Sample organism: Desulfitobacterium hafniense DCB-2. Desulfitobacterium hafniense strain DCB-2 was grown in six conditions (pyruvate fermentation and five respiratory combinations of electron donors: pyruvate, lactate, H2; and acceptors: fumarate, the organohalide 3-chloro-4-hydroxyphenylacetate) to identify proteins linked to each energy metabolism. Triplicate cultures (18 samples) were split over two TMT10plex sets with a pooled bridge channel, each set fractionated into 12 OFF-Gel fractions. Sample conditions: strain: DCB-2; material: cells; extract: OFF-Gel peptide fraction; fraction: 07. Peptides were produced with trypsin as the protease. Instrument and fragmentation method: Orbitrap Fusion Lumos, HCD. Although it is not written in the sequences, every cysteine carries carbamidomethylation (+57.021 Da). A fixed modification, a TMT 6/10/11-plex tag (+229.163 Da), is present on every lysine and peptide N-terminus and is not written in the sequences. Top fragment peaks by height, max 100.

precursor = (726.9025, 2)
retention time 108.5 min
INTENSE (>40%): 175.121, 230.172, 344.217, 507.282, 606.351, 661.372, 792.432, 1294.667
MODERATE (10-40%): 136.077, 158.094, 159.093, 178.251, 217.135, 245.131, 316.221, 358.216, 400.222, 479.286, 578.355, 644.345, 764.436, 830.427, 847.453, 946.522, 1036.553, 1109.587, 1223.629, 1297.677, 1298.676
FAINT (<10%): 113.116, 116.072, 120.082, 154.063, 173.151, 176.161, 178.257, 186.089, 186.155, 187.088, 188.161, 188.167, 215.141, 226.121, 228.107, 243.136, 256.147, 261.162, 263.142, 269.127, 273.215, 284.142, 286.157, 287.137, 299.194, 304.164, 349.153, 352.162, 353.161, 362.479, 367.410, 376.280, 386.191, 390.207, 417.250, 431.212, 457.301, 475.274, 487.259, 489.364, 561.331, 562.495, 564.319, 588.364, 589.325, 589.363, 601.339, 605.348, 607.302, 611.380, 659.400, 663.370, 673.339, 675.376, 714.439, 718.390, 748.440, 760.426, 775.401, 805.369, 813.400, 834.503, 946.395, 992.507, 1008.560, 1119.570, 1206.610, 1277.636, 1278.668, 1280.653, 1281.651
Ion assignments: 120.082 = F immonium | 136.077 = Y immonium | 158.094 = y1-NH3 | 159.093 = W immonium | 175.121 = y1 | 215.141 = int(LE-CO) | 217.135 = int(PF-CO) | 230.172 = whole tag | 243.136 = int(LE) | 245.131 = int(PF) | 256.147 = int(WP-CO) | 261.162 = int(FL) | 263.142 = int(YV) | 284.142 = int(WP) | 286.157 = y2-H2O | 287.137 = y2-NH3 | 304.164 = y2 | 316.221 = a1 | 344.217 = b1 | 358.216 = int(PFL) | 390.207 = int(FLE) | 400.222 = y3-NH3 | 417.250 = y3 | 431.212 = int(WPF) | 479.286 = a2 | 487.259 = int(PFLE) | 507.282 = b2 | 564.319 = y4 | 578.355 = a3 | 589.325 = b3-NH3 | 606.351 = b3 | 644.345 = y5-NH3 | 661.372 = y5 | 718.390 = precursor-NH3(2+) | 764.436 = a4 | 775.401 = b4-NH3 | 792.432 = b4 | 830.427 = y6-NH3 | 847.453 = y6 | 946.522 = y7 | 1008.560 = a6 | 1036.553 = b6 | 1109.587 = y8
Call: NYVWPFLER [99%]
Mods: only the fixed ones
Monoisotopic mass: 1451.7764 Da
Mass error: +9.6 ppm
Share of listed intensity explained: 68%
Bonds covered: 8 of 8
Protein match: Putative competence-damage inducible protein (cinA, B8G081)
Residues: 162-170
Stretches of unproven order: none